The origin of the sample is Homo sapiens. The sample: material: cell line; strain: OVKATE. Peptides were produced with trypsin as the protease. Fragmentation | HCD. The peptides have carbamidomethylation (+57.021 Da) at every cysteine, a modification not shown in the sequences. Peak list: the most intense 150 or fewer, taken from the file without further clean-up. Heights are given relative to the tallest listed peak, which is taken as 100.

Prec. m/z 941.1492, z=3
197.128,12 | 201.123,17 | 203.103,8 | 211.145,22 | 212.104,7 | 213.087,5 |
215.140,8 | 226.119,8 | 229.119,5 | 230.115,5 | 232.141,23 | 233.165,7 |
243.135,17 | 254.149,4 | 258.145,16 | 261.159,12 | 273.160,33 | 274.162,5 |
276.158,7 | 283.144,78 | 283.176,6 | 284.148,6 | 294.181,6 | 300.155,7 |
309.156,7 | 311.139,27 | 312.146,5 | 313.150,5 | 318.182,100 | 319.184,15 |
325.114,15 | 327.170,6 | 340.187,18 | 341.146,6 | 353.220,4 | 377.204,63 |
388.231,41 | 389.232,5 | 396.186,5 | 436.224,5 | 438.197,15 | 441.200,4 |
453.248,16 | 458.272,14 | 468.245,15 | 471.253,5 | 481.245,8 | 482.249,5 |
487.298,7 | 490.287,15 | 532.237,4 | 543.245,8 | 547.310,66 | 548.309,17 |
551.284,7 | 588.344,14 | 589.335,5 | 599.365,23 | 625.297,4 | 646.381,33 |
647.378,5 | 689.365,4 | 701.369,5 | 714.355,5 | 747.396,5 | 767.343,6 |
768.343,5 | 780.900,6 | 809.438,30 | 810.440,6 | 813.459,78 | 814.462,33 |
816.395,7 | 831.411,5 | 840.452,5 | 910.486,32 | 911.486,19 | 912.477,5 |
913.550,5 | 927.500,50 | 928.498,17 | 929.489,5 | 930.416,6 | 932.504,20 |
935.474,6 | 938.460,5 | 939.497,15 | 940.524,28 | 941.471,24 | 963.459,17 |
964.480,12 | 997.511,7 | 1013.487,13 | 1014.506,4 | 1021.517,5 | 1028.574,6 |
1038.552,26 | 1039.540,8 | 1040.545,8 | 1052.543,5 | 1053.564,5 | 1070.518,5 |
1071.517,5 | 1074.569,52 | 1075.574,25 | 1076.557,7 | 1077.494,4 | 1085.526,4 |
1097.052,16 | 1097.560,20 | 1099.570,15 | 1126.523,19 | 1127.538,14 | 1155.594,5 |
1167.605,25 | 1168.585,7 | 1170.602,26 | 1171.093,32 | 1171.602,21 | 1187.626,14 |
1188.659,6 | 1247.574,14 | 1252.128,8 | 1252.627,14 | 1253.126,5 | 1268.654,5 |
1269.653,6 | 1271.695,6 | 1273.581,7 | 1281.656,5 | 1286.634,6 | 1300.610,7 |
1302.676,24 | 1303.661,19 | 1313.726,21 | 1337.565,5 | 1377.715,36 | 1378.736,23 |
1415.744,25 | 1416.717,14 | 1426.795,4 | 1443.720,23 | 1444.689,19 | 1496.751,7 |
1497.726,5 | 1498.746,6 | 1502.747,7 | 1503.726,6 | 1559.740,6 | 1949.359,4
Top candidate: GLFYFDNSFRPVPLEQTYVGITEK with an M+1 precursor (90%)
Modifications: none
Organism: Homo sapiens
Observed mass: 2820.426 Da (M+1 peak)
Residues whose order the peaks leave open: G1-F3, N7-R10, P11-V12, P13-L14, E23-K24
Ion assignments: 318.182 -> b3, 547.310 -> y5, 377.204 -> y3, 1377.715 -> y12, 646.381 -> y6, 910.486 -> y8, 809.438 -> y7, 1170.602 -> y20++, 1038.552 -> y9, 1167.605 -> y10, 1443.720 -> b12, 1097.560 -> y19++ isotope, 911.486 -> y8 isotope, 340.187 -> int. PLE, 548.309 -> y5 isotope, 453.248 -> a4, 1097.052 -> y19++, 258.145 -> y2-H2O, 319.184 -> b3 isotope, 468.245 -> int. PLEQ, 490.287 -> y4, 1252.627 -> y21++ isotope, 1247.574 -> b10, 1252.128 -> y21++, 1039.540 -> y18++, 481.245 -> b4, 997.511 -> b17-H2O++, 276.158 -> y2, 294.181 -> int. PVP, 810.440 -> y7 isotope, 1253.126 -> y21++ 2nd isotope, 1021.517 -> y9-NH3, 482.249 -> b4 isotope, 689.365 -> y12++